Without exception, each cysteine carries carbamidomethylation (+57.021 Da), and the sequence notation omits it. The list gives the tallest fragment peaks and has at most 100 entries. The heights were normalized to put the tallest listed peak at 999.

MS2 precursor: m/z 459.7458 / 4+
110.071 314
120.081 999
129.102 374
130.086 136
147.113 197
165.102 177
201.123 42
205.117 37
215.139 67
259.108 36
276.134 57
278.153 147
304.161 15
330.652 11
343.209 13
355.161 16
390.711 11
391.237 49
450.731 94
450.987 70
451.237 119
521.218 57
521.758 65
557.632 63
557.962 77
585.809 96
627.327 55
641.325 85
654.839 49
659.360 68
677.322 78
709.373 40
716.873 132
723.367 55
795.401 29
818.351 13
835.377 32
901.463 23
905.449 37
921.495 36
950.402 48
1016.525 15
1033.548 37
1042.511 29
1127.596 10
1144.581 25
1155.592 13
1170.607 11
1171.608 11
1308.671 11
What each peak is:
110.071 immonium H
120.081 immonium F
129.102 y1-H2O
130.086 y1-NH3
147.113 y1
259.108 b2-NH3
276.134 b2
278.153 y2
391.237 y3
451.237 y7++
654.839 b10++
659.360 y10++
716.873 y11++
723.367 b11++
901.463 y7
1308.671 b10
Top hit: FQKDFLRPFEHIMK
Posterior probability: 99%
Alternative assignments: -
Modifications: none; Elemental formula: C87H130N22O20S; Bonds covered: 8 of 13; Stretches of unproven order: F1-Q2, F5-R7, P8-E10

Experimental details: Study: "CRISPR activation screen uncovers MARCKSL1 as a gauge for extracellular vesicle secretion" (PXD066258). In terms of species, the sample is from Homo sapiens. Enzyme used for proteolysis: trypsin. Fragment ions were generated by HCD.